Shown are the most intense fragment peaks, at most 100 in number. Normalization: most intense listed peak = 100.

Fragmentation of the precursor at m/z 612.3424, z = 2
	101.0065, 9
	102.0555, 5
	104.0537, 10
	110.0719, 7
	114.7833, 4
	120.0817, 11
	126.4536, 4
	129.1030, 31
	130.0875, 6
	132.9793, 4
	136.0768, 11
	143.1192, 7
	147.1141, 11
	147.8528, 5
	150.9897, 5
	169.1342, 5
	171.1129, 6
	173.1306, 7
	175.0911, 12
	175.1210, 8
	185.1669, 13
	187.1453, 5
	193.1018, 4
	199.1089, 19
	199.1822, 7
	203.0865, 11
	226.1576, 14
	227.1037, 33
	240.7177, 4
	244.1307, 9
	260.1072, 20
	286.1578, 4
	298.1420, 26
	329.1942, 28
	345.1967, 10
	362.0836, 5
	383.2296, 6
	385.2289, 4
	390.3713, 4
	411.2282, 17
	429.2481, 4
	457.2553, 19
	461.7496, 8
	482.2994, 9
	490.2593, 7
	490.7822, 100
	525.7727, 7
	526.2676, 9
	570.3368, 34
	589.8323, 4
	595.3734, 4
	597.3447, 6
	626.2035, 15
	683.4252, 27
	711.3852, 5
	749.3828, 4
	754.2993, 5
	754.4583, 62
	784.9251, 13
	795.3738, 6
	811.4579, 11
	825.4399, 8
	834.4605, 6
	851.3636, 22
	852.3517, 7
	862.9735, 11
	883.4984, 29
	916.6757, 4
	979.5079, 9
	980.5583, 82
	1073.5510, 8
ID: SGVPEALLQPGR (confidence 99%)
Molecular formula: C53H90N16O17 | Error: +2.7 ppm | Cleavages seen: 8 of 11 | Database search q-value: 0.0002 | Protein: Penicillin-binding protein (C3Y92_04585, A0A4P6HHR4) | Location: 337-348 | Precursor neutral mass: 1222.670 Da
Fragment ions:
175.1210: y1
329.1942: y3
457.2553: y4
570.3368: y5
683.4252: y6
754.4583: y7
883.4984: y8
980.5583: y9
490.7822: y9 2+
244.1307: b3
199.1089: internal PE-CO
227.1037: internal PE
298.1420: internal PEA
411.2282: internal PEAL
102.0555: immonium E

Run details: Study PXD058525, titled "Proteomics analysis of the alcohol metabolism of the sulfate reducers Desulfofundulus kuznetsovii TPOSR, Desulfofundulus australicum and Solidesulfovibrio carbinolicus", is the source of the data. The sample: material: cells; genotype: wild type; treatment: electron donor: ethanol; dose: 20 mM; medium: sulfate basal medium with cobalt and vitamin B12; time: mid-exponential phase. The peptides result from digestion with trypsin. Spectra were acquired by HCD fragmentation; the instrument was Orbitrap Exploris 480.